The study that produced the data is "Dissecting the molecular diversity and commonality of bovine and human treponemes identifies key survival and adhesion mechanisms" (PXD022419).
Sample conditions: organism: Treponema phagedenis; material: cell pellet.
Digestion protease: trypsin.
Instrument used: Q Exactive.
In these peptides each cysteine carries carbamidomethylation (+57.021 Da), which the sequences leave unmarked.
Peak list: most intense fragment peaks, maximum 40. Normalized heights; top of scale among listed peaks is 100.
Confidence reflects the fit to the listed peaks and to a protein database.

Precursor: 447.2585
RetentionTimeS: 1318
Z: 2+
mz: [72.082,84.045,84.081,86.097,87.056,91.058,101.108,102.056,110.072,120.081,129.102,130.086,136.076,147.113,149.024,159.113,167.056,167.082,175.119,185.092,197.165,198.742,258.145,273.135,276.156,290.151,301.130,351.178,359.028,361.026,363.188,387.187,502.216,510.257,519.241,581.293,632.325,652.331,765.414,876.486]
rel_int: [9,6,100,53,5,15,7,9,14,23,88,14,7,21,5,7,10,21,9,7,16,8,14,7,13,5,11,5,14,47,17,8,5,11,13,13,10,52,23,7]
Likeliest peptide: KIAAFSEK - 99%
Modified residues: none; Chemical formula: C41H68N10O12; Theoretical neutral mass: 892.5018 Da; Matched intensity: 64%; Backbone bonds with an ion: 7 of 7; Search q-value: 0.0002
Matched peaks:
| m/z | ion |
|---|---|
| 84.045 | E-H2O immonium |
| 84.081 | K-NH3 immonium |
| 86.097 | L/I immonium |
| 101.108 | a(1) |
| 102.056 | E immonium |
| 120.081 | F immonium |
| 129.102 | y(1)-H2O |
| 130.086 | y(1)-NH3 |
| 147.113 | y(1) |
| 258.145 | y(2)-H2O |
| 276.156 | y(2) |
| 290.151 | internal AAF |
| 363.188 | y(3) |
| 510.257 | y(4) |
| 581.293 | y(5) |
| 652.331 | y(6) |
| 765.414 | y(7) |